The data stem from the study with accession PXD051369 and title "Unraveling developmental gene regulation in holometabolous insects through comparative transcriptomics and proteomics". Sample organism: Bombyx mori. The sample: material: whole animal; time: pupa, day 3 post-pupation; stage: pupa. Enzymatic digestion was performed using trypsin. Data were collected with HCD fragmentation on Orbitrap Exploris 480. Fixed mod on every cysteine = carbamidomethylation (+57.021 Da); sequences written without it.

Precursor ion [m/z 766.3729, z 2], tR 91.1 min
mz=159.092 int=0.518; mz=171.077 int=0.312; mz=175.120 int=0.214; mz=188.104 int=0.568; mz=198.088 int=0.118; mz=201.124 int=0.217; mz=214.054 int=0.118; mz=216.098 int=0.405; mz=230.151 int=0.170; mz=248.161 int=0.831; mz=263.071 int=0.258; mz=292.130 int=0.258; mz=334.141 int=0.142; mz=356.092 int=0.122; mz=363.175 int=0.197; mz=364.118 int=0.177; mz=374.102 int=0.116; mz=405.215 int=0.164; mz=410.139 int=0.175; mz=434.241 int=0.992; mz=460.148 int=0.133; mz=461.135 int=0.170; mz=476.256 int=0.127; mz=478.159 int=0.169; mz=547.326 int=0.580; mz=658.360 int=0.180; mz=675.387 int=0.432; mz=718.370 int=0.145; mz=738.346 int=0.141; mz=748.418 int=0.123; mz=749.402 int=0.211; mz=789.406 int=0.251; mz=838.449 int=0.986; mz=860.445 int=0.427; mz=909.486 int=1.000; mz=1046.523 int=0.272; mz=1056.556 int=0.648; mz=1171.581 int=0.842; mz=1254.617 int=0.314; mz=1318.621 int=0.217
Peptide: EVADAWAALQAACR
Estimated confidence: high
Mods: only the fixed ones
Molecular formula: C65H102N20O21S
Theoretical neutral mass: 1530.7249 Da
Matched intensity: 15%
Bond coverage: 5 of 13
Observed mass: 1530.731 Da
Residues the ladder does not order: E1-A5, L9-C13
Peak labels: 159.092 [Imm-W], 175.120 [y1], 201.124 [a2], 718.370 [y6], 789.406 [y7], 860.445 [y8], 1046.523 [y9]
Further peaks fit a co-eluting peptide: NTM(ox)DFAYQLWTK, 2+, precursor 767.36. Ions: 216.098 [b2], 248.161 [y2], 434.241 [y3], 478.159 [b4], 547.326 [y4], 675.387 [y5], 838.449 [y6], 909.486 [y7], 1056.556 [y8], 1171.581 [y9], 1318.621 [y10]